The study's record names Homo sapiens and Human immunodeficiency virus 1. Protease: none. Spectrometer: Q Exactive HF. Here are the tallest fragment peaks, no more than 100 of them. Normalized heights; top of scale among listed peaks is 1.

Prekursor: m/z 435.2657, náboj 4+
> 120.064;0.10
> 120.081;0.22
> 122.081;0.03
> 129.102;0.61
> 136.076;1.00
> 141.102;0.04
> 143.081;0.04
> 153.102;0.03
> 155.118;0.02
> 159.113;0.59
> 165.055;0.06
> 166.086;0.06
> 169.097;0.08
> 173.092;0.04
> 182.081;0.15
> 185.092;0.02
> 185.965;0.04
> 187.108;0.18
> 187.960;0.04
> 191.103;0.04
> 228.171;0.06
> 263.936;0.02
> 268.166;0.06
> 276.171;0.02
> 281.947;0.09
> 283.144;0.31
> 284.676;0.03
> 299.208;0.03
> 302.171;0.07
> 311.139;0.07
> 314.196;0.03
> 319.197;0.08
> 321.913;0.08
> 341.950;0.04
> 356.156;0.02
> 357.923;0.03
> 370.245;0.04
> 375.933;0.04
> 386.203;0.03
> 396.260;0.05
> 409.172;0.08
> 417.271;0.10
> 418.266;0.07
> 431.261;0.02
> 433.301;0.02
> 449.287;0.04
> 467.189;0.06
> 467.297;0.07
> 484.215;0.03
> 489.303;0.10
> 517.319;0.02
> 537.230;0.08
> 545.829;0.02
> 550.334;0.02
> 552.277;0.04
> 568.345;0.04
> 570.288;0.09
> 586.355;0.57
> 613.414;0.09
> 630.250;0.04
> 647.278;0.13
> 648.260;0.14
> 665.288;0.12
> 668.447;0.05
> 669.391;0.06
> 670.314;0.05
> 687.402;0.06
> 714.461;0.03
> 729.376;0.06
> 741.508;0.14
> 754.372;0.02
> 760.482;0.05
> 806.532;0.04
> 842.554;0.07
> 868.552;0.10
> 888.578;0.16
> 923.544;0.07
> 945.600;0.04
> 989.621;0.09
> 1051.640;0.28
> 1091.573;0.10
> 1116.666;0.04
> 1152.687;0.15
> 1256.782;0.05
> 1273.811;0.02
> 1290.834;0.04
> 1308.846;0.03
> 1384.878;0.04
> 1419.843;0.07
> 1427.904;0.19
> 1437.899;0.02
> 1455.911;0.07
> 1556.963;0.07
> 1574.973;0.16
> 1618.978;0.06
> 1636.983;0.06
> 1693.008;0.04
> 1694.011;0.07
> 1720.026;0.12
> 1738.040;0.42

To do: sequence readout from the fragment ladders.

The precursor at m/z 435.2657 with charge 4+ has a neutral mass of 1737.034 Da.

y ladder as read from the C-terminus, with water plus a proton (19.018) as the base:
y1 120.064: +101.046 = T
y2 191.103: +71.039 = A
y3 319.197: +128.094 = K
y4 418.266: +99.069 = V
y5 489.303: +71.037 = A
y6 586.355: +97.052 = P
y7 687.402: +101.047 = T
y? 1427.904: +740.502 = residues left unassigned
y? 1574.973: +147.069 = F
Delta mass, final y ion to intact peptide (MH+): 163.07 = Y

b fragments, read from the N-terminus, starting with one proton (1.007):
b2 311.139: +310.132 = possibly F + Y (order not shown)
b? 923.544: +612.405 = residues left unassigned
b? 1051.640: +128.096 = K
b? 1152.687: +101.047 = T
b? 1419.843: +267.156 = residues left unassigned
b? 1618.978: +199.135 = possibly A + K (order not shown)
The last b ion falls 101.05 short of MH+ minus water, which corresponds to T

Result: YF<gap 612.405>KTPAVKAT, incomplete where a mass is shown.

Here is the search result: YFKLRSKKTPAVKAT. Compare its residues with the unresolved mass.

KLRSK weighs 612.407, for the gap of 612.405.
The whole peptide comes to 1737.030 Da, against 1737.034 measured.

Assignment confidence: high, 99%
Ion assignments: 120.064: y1, 191.103: y2, 319.197: y3, 418.266: y4, 489.303: y5, 586.355: y6, 687.402: y7, 1427.904: y13, 714.461: y13 2+, 1574.973: y14, 311.139: b2, 923.544: b7, 1051.640: b8, 1152.687: b9, 1419.843: b12, 1618.978: b14, 173.092: y2-H2O, 302.171: y3-NH3, 568.345: y6-H2O, 284.676: y6-H2O 2+, 669.391: y7-H2O, 1556.963: y14-H2O, 517.319: b8-H2O 2+, 283.144: a2, 1738.040: p, 141.102: internal PA-CO, 169.097: internal PA, 228.171: internal VK, 268.166: internal PAV, 276.171: internal FK, 299.208: internal AVK, 370.245: internal AVKA, 396.260: internal PAVK, 467.297: internal PAVKA, 120.081: immonium F, 136.076: immonium Y
Probably co-isolated: AAKDPSPSV/2 at m/z 436.23, with 143.081: b2, 386.203: b4, 570.288: b6, 729.376: y7, 754.372: b8